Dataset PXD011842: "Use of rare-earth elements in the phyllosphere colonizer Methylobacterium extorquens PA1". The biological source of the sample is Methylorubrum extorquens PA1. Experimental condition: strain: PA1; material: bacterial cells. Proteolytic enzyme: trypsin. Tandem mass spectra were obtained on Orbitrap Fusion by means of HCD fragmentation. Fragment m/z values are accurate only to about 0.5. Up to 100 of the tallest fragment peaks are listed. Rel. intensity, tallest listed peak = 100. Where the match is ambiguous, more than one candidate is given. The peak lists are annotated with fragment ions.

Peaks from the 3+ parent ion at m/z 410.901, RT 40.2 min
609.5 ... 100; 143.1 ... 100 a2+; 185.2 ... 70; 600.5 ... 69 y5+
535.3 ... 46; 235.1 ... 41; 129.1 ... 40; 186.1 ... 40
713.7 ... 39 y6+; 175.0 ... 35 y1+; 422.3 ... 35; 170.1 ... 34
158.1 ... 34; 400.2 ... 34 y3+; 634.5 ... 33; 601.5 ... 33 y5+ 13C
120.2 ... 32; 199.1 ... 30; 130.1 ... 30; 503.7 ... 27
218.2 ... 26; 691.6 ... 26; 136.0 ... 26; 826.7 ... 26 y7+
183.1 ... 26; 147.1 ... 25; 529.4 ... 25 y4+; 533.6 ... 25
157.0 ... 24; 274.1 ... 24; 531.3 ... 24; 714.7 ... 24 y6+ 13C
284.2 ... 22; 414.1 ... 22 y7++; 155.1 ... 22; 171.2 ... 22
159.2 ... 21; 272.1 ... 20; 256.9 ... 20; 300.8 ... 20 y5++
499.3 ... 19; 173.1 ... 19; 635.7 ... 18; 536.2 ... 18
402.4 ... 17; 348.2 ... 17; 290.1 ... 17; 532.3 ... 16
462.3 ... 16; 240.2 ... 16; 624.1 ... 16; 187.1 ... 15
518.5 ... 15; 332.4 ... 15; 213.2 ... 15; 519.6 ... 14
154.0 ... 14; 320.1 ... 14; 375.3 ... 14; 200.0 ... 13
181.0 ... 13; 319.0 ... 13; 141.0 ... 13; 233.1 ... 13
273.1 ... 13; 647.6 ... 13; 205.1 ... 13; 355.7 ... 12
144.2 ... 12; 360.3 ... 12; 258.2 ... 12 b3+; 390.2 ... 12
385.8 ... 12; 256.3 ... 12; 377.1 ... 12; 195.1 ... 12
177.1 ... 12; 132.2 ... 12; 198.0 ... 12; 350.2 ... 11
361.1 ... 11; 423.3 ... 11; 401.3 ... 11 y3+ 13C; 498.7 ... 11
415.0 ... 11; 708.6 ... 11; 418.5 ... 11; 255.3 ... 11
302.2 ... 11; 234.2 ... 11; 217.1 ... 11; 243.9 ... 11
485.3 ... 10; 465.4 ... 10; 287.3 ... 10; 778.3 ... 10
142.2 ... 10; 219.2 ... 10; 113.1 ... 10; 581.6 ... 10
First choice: GLSM[Oxidation]LIAEKPR, probability 99%
PTMs: oxidation on M4
Chemical formula: C53H95N15O16S
Cleavages seen: 7 of 10
Residues whose order the peaks leave open: G1-S3, K9-P10